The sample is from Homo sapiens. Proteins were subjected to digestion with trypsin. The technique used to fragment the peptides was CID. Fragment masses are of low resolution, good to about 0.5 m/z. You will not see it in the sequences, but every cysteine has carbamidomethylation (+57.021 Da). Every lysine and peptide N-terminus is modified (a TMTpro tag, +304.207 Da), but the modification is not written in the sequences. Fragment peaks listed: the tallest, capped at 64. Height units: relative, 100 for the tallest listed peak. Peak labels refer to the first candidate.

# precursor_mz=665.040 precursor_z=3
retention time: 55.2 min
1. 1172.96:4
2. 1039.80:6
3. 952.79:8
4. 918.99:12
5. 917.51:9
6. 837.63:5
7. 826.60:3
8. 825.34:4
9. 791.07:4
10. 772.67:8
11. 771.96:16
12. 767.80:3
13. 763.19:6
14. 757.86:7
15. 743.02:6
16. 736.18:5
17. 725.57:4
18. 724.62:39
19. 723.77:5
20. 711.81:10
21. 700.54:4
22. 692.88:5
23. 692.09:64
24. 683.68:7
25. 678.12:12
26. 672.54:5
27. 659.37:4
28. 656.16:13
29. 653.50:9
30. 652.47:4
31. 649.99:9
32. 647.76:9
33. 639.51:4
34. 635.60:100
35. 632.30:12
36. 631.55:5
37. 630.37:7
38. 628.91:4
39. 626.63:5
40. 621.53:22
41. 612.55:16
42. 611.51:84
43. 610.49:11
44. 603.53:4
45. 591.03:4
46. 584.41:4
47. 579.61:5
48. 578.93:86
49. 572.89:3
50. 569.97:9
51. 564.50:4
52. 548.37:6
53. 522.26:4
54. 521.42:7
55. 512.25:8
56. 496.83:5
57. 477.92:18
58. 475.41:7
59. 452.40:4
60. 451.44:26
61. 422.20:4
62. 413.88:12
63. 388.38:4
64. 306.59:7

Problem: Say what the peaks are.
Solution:
m/z 413.88: b5++
m/z 451.44: y1+
m/z 452.40: y1+ isotope
m/z 475.41: b2+
m/z 477.92: b6++
m/z 521.42: b7++
m/z 569.97: b8-H2O++
m/z 578.93: b8++
m/z 611.51: y2+
m/z 635.60: b9++
m/z 724.62: y3+
m/z 725.57: y3+ isotope
m/z 771.96: b11++
m/z 826.60: b5+
m/z 837.63: y4+
m/z 952.79: y5+
m/z 1039.80: y6+

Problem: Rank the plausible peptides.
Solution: GIHVDQSDLLCK
Match confidence: 99%

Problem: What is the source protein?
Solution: Rab5 GDP/GTP exchange factor (RABGEF1, Q9UJ41), residues 9 to 20.

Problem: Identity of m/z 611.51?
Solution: For m/z 611.51, the assignment is y2+: the last 2 residues (CK), charge 1+.